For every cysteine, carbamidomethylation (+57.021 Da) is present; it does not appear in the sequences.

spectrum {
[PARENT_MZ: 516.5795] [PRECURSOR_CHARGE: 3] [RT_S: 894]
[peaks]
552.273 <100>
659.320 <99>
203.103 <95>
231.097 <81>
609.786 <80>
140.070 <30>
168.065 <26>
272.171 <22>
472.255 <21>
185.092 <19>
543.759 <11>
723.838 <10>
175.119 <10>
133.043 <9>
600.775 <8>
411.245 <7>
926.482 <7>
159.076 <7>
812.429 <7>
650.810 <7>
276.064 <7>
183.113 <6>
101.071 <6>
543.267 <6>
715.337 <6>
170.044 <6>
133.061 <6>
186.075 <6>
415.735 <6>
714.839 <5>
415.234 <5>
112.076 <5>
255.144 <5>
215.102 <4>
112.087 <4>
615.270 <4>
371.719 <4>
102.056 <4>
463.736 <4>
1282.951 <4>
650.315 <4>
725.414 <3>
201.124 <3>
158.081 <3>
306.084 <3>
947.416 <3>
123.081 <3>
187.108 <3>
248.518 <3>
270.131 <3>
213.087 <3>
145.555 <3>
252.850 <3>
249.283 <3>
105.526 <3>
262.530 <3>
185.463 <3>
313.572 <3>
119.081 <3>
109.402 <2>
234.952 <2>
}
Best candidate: TEVDCNSNSLRPR, 0.99
Intensity explained: 78%
Neutral mass: 1546.717 Da
Order not fixed by the main ion series: N8-R11
Labelled peaks: imm E at 102.06; imm R-NH3 at 112.09; imm C(cam) at 133.04; y1 at 175.12; int SL-H2O at 183.11; int VD-CO at 187.11; int SL at 201.12; a2 at 203.10; b2-H2O at 213.09; int VD at 215.10; b2 at 231.10; y2-NH3 at 255.14; y2 at 272.17; int DC at 276.06; y6++ at 371.72; y3-NH3 at 411.25; y7++ at 415.23; y8++ at 472.26; y9-H2O++ at 543.27; y9-NH3++ at 543.76; y9++ at 552.27; y10-H2O++ at 600.78; y10++ at 609.79; y11-H2O++ at 650.32; y11-NH3++ at 650.81; y11++ at 659.32; y12-H2O++ at 714.84; y12-H2O++ M+1 at 715.34; y12++ at 723.84; y7-NH3 at 812.43; y8-NH3 at 926.48

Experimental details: Sample organism: Salmo salar. The sample: material: blood serum. The digestion used trypsin. Acquisition: HCD on Q Exactive.